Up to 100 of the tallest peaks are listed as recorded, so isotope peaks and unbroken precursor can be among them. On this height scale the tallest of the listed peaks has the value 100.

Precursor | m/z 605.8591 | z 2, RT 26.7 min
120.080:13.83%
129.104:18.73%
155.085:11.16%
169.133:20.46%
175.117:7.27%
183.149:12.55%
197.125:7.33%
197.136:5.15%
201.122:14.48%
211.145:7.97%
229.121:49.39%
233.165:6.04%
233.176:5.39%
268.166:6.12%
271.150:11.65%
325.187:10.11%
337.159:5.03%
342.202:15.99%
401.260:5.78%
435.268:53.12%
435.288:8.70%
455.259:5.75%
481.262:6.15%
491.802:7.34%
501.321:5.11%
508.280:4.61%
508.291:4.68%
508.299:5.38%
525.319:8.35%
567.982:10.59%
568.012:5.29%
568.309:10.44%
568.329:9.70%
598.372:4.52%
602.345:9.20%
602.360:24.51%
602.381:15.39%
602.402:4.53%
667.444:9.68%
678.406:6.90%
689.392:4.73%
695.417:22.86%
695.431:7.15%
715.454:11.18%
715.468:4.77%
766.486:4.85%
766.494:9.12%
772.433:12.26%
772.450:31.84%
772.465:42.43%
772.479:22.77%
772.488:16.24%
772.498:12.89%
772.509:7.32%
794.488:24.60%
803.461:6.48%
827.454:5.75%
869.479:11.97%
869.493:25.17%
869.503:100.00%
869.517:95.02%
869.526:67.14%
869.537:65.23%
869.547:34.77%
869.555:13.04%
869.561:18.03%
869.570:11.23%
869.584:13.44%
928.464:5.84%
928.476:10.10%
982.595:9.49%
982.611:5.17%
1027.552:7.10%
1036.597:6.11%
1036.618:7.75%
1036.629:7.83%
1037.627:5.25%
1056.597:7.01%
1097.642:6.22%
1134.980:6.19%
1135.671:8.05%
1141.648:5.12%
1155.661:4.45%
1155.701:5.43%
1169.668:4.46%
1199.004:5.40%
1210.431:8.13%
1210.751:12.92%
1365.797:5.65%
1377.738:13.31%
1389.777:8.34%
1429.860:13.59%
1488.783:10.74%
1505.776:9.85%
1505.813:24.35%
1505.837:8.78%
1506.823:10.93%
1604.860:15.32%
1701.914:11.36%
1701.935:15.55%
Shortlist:
#1 IDLPGITRVAVG (prob. 99%)
Mods: none; Formula: C54H95N15O16; Error: -3.7 ppm; Bonds covered: 9 of 11; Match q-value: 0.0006; Species: Homo sapiens; Neutral mass: 1209.704 Da; Order not shown by the fragments: R8-A10
What each peak is: 501.321 y5, 602.360 y6, 715.454 y7, 772.465 y8, 869.517 y9, 435.268 y9++, 982.611 y10, 491.802 y10++, 1097.642 y11, 229.121 b2, 342.202 b3, 1036.618 b10, 1135.671 b11, 201.122 a2, 268.166 internal-LPG, 525.319 internal-PGITR, 1037.627 b10 isotope

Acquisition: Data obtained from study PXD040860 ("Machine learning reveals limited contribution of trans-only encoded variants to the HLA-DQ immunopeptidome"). The specimen is from Homo sapiens. Experimental condition: run type: fraction series; strain: IHW09090; material: HLA-homozygous B lymphoblastoid cells; medium: RPMI with 15% fetal bovine serum and sodium pyruvate; extract: HLA-DQ-bound peptides (SPVL3 antibody affinity eluate); fraction: RP-HPLC fraction 23. The experiment did not involve protease digestion of the sample. Data were collected on TripleTOF 5600.